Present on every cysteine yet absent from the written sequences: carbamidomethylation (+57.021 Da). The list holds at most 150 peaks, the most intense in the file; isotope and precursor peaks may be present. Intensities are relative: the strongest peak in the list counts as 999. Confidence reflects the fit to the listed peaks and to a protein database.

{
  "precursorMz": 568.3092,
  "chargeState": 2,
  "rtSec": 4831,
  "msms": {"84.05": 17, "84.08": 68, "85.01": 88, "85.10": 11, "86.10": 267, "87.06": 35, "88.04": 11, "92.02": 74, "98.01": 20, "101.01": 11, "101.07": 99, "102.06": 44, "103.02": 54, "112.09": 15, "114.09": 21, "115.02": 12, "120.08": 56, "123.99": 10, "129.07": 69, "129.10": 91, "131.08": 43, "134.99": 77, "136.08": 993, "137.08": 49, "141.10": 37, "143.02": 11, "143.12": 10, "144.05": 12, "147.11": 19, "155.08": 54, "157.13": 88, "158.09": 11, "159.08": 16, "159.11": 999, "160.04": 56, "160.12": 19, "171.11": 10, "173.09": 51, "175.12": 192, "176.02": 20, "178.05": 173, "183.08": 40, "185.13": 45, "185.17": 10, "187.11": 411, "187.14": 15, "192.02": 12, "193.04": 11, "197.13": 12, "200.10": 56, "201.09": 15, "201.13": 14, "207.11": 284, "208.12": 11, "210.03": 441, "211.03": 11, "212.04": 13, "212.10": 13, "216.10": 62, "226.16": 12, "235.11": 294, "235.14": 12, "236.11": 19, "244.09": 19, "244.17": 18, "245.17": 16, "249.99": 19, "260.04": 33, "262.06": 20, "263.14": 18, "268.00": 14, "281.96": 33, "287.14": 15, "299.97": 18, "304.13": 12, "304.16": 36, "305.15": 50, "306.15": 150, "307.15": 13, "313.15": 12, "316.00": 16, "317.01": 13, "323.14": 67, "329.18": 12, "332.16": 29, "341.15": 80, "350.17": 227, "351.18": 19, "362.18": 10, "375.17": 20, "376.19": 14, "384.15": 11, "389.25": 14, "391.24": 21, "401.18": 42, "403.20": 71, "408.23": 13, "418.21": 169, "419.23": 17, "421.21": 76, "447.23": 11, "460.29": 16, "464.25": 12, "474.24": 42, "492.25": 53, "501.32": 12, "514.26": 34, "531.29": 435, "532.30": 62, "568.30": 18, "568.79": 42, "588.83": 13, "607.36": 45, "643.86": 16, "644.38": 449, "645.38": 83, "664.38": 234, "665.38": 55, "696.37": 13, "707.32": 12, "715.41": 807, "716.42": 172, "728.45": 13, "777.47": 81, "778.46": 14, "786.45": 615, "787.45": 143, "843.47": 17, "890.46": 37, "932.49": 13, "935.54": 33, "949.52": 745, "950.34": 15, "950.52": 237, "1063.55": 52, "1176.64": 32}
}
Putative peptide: SVYAAILNER, almost certain
Chemical formula: C50H82N14O16; Calculated mass: 1134.6033 Da; Bond coverage: 8 of 9; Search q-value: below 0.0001; Neutral mass: 1134.604 Da; Order not fixed by the main ion series: S1-V2
Marked peaks: immonium E-H2O at 84.05; immonium L/I at 86.10; immonium N at 87.06; immonium E at 102.06; immonium R-NH3 at 112.09; immonium Y at 136.08; immonium Y 13C at 137.08; int AI-CO at 157.13; y1-NH3 at 158.09; a2 at 159.11; a2 13C at 160.12; y1 at 175.12; int AI at 185.13; b2 at 187.11; int YA-CO at 207.11; int YA-CO 13C at 208.12; int NE-CO at 216.10; int YA at 235.11; int VY-CO at 235.14; int YA 13C at 236.11; int NE at 244.09; int VY at 263.14; y2-NH3 at 287.14; y2 at 304.16; int YAA at 306.15; int YAA 13C at 307.15; b3-H2O at 332.16; b3 at 350.17; b3 13C at 351.18; y3-NH3 at 401.18; b4-H2O at 403.20; y3 at 418.21; b4 at 421.21; a5 at 464.25; b5-H2O at 474.24; b5 at 492.25; y4-NH3 at 514.26; y4 at 531.29; y4 13C at 532.30; y5 at 644.38; y5 13C at 645.38; y6 at 715.41; y6 13C at 716.42; y7 at 786.45; y7 13C at 787.45; y8-NH3 at 932.49; y8 at 949.52; y8 13C at 950.52

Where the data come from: Protease for the digest: trypsin. Analysis was carried out on Q Exactive.